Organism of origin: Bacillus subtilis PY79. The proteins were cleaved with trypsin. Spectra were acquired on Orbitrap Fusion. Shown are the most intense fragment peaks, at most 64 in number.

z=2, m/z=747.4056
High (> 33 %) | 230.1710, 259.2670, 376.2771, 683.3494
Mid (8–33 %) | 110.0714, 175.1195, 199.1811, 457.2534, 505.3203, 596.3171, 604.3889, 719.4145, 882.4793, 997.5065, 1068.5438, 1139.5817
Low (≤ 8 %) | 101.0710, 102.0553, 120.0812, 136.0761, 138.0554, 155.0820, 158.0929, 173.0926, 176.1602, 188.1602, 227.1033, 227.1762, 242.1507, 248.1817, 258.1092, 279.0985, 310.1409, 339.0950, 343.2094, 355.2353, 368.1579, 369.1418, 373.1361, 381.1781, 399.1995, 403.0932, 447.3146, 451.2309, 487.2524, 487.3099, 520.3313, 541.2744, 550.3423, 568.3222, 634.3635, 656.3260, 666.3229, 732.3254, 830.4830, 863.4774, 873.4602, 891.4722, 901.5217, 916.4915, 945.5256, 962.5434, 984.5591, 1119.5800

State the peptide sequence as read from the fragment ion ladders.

The neutral mass calculated from the precursor m/z 747.4056 and charge 2+ is 1492.797 Da.

From the C-terminus, the y series, with water plus one proton (19.018) as its origin:
y1 376.2771: +357.2593 = K(+229.16)
y2 505.3203: +129.0432 = E
y3 604.3889: +99.0686 = V
y4 719.4145: +115.0256 = D
y5 882.4793: +163.0648 = Y
y6 997.5065: +115.0272 = D
y7 1068.5438: +71.0373 = A
y8 1139.5817: +71.0379 = A
Remainder from the last y ion to MH+: 354.22 = a gap of unknown composition

Here is the b series, read from the N-terminus and starting from a proton (1.007):
b2 227.1762: +226.1689 = tentatively L/I + L/I
b3 355.2353: +128.0591 = Q

Putting the steps together: [gap 226.1689]QAADYDVEK[TMT6plex]. This is not a full sequence.

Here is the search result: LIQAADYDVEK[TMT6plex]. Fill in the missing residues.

226.1689 = LI (calculated 226.168)
Total: 1492.798 Da calculated, 1492.797 Da from the precursor.

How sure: very high, 99%
Marked peaks:
230.1710  intact tag
376.2771  y1
505.3203  y2
604.3889  y3
882.4793  y5
719.4145  y4
199.1811  a2
997.5065  y6
1068.5438  y7
1139.5817  y8
101.0710  Q immonium
136.0761  Y immonium
355.2353  b3
227.1762  b2
487.3099  y2-H2O
102.0553  E immonium
258.1092  int(AAD)